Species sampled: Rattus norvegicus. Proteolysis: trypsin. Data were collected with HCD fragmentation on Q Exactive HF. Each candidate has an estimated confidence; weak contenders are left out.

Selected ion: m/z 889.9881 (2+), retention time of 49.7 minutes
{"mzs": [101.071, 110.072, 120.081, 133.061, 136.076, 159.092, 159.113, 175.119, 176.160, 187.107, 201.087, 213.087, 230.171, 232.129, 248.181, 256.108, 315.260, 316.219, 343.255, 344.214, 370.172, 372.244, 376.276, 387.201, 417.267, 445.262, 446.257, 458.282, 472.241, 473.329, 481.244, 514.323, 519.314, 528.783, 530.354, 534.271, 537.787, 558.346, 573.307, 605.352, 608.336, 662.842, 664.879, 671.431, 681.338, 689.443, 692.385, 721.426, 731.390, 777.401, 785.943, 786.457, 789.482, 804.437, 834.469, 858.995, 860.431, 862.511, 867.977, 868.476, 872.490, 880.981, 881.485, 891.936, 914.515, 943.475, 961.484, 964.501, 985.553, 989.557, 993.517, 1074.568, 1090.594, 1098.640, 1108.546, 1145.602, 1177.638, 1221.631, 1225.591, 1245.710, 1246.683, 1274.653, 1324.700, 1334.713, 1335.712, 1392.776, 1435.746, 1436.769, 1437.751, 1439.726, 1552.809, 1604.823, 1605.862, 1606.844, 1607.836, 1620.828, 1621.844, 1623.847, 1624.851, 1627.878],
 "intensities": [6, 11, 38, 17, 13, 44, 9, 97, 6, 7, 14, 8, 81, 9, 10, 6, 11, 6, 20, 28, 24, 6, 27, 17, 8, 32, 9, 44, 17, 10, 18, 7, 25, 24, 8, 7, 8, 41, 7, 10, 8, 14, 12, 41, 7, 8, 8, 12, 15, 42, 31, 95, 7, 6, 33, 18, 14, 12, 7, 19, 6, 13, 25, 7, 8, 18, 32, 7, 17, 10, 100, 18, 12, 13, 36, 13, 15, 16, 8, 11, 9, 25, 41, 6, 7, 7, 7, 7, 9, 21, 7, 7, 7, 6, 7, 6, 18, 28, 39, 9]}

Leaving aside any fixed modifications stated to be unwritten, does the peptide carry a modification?
Yes, this peptide has a TMT 6/10/11-plex tag on the N-terminus and deamidation on N5.

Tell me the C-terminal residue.
R, that is, arginine.

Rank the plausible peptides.
1. [TMT6plex]-NTLLN[Deamidated]GAAIFFPDR (99%)

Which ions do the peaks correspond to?
993.52 → y9+
175.12 → y1+
786.46 → b5+
230.17 → intact tag
777.40 → y6-NH3+
671.43 → b4+
558.35 → b3+
120.08 → imm(F)
1108.55 → y10+
445.26 → b2+
344.21 → b1+
881.49 → p-H2O++ M+1
370.17 → y3-NH3+
387.20 → y3+
985.55 → b8+
1221.63 → y11+
880.98 → p-H2O++
1098.64 → b9+
1245.71 → b10+
417.27 → a2+
213.09 → PD internal
914.52 → b7+
530.35 → a3+
1392.78 → b11+
681.34 → y5+
1335.71 → y12+ M+1
534.27 → y4+
316.22 → a1+
1334.71 → y12+

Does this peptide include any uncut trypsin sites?
No.